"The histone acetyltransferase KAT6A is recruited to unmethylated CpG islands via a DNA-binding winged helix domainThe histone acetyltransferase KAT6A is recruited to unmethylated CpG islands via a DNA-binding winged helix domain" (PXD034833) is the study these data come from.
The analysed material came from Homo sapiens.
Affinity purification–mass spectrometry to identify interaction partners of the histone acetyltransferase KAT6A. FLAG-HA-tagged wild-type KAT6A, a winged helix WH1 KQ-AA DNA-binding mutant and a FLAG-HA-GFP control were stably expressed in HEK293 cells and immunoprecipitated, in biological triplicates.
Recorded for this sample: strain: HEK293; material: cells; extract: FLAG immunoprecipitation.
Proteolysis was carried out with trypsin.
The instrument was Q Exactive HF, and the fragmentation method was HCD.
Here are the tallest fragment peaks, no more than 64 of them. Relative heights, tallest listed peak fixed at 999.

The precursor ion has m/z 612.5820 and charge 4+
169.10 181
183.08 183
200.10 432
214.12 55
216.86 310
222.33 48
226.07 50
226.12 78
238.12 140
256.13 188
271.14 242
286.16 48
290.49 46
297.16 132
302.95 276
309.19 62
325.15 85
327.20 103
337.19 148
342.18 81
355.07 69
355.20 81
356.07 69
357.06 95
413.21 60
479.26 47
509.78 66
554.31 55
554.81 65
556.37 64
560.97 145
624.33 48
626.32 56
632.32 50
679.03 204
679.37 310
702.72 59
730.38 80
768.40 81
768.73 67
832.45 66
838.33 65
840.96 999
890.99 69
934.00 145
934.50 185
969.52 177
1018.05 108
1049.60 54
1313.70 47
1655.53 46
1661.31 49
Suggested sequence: AQAAAPASVPAQAPKRTQAPTKASE
Certainty: 90%
Mods: none
Molecular formula: C104H175N33O35
Matched intensity: 68%
Backbone bonds with an ion: 9 of 24
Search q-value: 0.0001
Species: Homo sapiens
Observed mass: 2446.299 Da
Residues whose order the peaks leave open: A1-Q2, S8-V9, P10-A13, P14-A19, P20-E25
Peak identities: internal AP (169.10); b2-NH3 (183.08); b2 (200.10); internal AAA (214.12); internal PAS-H2O (238.12); internal PAS (256.13); b3 (271.14); internal PAQ (297.16); internal PTK-H2O (309.19); b4-NH3 (325.15); internal PTK (327.20); b4 (342.18); internal PASV (355.20); b5 (413.21); y16(3+) (560.97); y6 (632.32); y20(3+) (679.03); y20(3+) 13C (679.37); y21(3+) (702.72); y16-NH3(2+) (832.45); y16(2+) (840.96); y18(2+) (934.00); y18(2+) 13C (934.50); y19(2+) (969.52); y20(2+) (1018.05); y12 (1313.70)